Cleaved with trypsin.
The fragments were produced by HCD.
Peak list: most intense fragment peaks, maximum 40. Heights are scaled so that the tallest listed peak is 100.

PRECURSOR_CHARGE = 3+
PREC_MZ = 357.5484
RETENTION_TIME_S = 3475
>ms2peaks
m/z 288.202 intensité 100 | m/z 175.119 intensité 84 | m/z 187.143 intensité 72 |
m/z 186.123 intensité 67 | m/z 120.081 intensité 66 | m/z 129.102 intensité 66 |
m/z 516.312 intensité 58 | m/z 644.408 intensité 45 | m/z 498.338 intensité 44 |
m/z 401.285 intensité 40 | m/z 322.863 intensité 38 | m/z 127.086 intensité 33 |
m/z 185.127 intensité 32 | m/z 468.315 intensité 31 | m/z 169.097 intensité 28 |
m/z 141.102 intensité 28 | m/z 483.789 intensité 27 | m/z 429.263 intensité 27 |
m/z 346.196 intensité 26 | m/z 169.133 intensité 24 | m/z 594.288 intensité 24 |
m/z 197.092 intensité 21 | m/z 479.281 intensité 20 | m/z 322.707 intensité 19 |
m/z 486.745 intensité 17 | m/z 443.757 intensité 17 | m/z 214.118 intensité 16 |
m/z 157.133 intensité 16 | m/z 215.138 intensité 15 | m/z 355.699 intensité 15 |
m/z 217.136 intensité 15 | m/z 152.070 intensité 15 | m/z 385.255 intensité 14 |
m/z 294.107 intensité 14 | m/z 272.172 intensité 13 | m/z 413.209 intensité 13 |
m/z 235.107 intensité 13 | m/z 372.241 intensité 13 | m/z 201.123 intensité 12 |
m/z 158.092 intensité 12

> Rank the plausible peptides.
1. NVNVKDILR [near certain]

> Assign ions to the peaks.
158.09 [y1-NH3]; 175.12 [y1]; 186.12 [a2]; 197.09 [b2-NH3]; 214.12 [b2]; 288.20 [y2]; 322.71 [y5++]; 372.24 [y6++]; 401.29 [y3]; 429.26 [y7++]; 516.31 [y4]; 644.41 [y5]

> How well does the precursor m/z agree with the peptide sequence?
The m/z should be 357.5487 in theory, so the error is -1.0 ppm.

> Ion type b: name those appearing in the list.
b2.

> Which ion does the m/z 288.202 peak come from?
That's y2 at m/z 288.202, in other words the last 2 residues (LR), charge 1+.